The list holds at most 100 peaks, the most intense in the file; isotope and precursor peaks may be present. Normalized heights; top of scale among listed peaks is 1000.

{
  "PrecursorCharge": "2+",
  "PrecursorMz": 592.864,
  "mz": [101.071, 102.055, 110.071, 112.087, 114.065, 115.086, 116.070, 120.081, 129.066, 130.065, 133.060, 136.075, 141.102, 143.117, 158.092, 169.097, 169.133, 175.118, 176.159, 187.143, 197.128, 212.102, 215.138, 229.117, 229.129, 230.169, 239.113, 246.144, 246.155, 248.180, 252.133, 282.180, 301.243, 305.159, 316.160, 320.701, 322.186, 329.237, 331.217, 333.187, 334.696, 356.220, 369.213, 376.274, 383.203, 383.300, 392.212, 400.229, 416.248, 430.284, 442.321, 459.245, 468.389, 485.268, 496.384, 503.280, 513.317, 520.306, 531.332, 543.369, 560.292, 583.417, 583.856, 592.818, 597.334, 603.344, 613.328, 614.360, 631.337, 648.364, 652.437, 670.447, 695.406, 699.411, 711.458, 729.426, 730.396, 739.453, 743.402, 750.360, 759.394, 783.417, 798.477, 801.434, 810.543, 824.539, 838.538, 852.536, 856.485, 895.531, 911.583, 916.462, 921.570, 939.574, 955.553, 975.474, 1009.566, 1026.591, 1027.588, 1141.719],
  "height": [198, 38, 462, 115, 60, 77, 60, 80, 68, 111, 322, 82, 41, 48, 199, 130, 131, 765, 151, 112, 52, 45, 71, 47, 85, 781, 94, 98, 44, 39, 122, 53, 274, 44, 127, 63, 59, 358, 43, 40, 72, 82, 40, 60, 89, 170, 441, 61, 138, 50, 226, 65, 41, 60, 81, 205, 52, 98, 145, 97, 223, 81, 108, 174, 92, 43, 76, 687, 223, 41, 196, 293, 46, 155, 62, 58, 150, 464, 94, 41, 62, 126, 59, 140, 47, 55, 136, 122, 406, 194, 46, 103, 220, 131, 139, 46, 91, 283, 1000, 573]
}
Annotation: Imm-E (102.06), Imm-R-NH3 (112.09), y_1-NH3 (158.09), y_1 (175.12), y_2-NH3 (229.13), whole tag (230.17), y_2 (246.16), int(PAI) (282.18), a_1 (301.24), y_3-NH3 (316.16), b_1 (329.24), y_3 (333.19), int(PAIS) (369.21), b_2 (442.32), a_3 (543.37), p-H2O++ (583.86), y_6-NH3 (597.33), y_6 (614.36), a_5 (711.46), b_5 (739.45), y_7 (743.40), a_6 (824.54), b_6 (852.54), y_8 (856.49), b_7 (939.57)
Assignment: [TMT6plex]-VLEPAISAR 0.99
Chemical formula: C50[13C]4H94N13[15N]O15
Monoisotopic mass: 1183.7128 Da
Share of listed intensity explained: 36%
Bonds covered: 7 of 8
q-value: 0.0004
Taxon: Nematostella vectensis
Residues whose order the peaks leave open: P4-A5

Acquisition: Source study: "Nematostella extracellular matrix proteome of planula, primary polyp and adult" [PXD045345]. The sample under study is from Nematostella vectensis. Recorded for this sample: material: decellularized mesoglea (extracellular matrix). Digestion enzyme: trypsin. Data acquired on Q Exactive.